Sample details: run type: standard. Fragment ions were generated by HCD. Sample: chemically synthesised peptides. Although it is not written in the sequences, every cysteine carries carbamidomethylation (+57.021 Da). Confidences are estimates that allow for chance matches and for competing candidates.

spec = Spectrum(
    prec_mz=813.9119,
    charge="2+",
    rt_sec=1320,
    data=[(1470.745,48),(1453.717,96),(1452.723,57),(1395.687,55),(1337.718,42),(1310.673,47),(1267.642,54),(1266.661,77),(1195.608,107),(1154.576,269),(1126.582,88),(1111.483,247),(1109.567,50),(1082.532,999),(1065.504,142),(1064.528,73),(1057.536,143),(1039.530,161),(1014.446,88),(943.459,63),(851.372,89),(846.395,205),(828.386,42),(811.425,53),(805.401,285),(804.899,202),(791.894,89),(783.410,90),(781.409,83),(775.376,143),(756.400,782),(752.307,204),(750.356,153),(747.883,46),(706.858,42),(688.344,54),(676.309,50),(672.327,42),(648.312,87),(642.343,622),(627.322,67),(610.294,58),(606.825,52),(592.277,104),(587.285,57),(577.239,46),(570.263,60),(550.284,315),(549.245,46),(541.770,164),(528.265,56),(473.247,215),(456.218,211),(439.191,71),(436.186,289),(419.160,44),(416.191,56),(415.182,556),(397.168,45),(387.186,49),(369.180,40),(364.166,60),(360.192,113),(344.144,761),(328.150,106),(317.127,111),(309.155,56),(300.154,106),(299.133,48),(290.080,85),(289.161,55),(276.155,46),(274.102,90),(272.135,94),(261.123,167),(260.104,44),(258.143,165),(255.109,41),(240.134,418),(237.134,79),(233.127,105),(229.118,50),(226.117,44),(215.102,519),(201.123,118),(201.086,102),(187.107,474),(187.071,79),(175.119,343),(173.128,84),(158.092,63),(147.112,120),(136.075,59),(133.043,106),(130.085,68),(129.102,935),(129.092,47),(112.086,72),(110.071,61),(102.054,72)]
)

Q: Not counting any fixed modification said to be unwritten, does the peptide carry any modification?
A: No modification to report.

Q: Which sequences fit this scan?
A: DVEAIPRASTNPSNR (99%)

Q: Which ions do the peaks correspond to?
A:
1082.532 y10-NH3
756.400 y14(2+)
344.144 b3
642.343 y12(2+)
415.182 b4
215.102 b2
187.107 a2
175.119 y1
550.284 y10(2+)
805.401 prec-NH3(2+)
1154.576 b11
473.247 y4
456.218 y4-NH3
846.395 y8
804.899 prec-H2O(2+)
541.770 y10-NH3(2+)
775.376 y7
201.123 int(VE-CO)
1195.608 y11-NH3
300.154 int(VEA)
201.086 int(EA)
1453.717 b14+i
272.135 y2-NH3
1126.582 a11
781.409 b7
1266.661 y12-NH3
102.054 E immonium
112.086 R-NH3 immonium
627.322 int(PRASTN)
158.092 y1-NH3
570.263 y5-NH3
1452.723 b14
587.285 y5
528.265 b5
1395.687 y13-NH3
289.161 y2
688.344 y6
606.825 y11(2+)
229.118 int(VE)
387.186 a4
299.133 int(NPS)
747.883 y14-NH3(2+)
397.168 b4-H2O
706.858 y13(2+)
828.386 y8-H2O

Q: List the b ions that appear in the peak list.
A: b2, b3, b4, b5, b7, b11 and b14.

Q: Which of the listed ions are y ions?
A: y1, y2, y4, y5, y6, y7, y8, y10, y11, y12, y13 and y14.